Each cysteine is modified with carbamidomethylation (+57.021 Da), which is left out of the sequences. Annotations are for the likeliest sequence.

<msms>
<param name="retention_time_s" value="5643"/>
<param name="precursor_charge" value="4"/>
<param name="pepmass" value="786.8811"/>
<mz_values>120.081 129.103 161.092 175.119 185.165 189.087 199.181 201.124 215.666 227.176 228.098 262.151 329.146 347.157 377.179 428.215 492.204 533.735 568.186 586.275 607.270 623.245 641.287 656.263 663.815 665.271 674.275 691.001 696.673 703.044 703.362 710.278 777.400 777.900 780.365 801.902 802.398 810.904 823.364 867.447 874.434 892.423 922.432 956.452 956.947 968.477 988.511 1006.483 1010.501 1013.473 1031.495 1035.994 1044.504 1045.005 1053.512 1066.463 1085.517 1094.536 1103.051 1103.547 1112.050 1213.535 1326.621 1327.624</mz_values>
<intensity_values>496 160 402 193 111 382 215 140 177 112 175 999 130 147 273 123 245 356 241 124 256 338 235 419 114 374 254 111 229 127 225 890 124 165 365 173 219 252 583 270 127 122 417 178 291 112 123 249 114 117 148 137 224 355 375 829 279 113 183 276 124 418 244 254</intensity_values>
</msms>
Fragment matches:
- y1, 175.119
- y2, 262.151
- y3, 377.179
- y4, 492.204
- y5, 623.245
- y6, 710.278
- y7, 823.364
- y8, 922.432
- b11^2, 703.362
- b13^2, 810.904
- b14^2, 867.447
- b16^2, 968.477
- b19^2, 1112.050
- b13-18^2, 801.902
- b13-17^2, 802.398
- b18-18^2, 1053.512
- b19-18^2, 1103.051
- b19-18^2 iso1, 1103.547
Suggested sequence: QIHEEEIRELQSQISDTSVVLSMDN(deam)SR [fairly high, 90%]
Modified residues: deamidation on N25
Chemical formula: C129H214N38O51S
Bonds covered: 12 of 26
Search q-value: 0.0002
Source protein: Keratin, type II cytoskeletal 8 (Krt8, P11679)
Residues: 232-258
Species: Mus musculus

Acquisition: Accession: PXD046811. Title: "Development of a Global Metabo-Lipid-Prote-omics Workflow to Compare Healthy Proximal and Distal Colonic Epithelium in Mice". Biological source: Mus musculus. Sample conditions: genotype: wild type; health: healthy. For digestion, trypsin was used. Spectra were acquired by HCD fragmentation; the instrument was Q Exactive HF-X.